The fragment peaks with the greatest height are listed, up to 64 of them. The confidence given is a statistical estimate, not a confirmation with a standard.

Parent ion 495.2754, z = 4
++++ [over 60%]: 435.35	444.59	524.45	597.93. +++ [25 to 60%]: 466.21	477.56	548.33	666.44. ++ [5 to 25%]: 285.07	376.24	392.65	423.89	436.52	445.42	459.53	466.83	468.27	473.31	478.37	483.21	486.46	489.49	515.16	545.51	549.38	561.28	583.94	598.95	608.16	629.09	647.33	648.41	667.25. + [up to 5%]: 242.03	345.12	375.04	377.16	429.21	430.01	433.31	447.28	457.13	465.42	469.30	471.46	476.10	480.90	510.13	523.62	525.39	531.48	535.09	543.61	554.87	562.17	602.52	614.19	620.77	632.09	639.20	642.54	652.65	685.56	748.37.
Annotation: b1 = 345.12; y6^2 = 392.65; y3 = 435.35; y3 isotope = 436.52; b7^3 = 444.59; y7^2 = 466.21; b8^3 = 477.56; b5^2 = 524.45; y4 = 548.33; y4 isotope = 549.38; b3 = 561.28; b6^2 = 597.93; y5 = 647.33; y5 isotope = 648.41; b7^2 = 666.44
Matches: {"[TMT6plex]-DSEK[TMT6plex]EFHVLPYR": 0.99}
Molecular formula: C85[13C]8H142N20[15N]2O25
Calculated monoisotopic mass: 1977.0726 Da
Precursor mass error: -0.0 ppm
Protein's organism: Homo sapiens
Neutral mass: 1977.072 Da
Order not fixed by the main ion series: S2-E3, K4-E5, P10-R12

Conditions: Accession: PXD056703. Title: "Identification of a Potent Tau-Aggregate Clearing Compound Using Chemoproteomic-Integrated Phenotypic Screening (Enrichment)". Source organism: Homo sapiens. Sample details: strain: SH-SY5Y; material: cell lysate; extract: streptavidin enrichment of probe-labelled proteins. Digestion was done with trypsin. Note that the data were acquired on Orbitrap Fusion Lumos with CID fragmentation. Fragment tolerance: 0.5 m/z.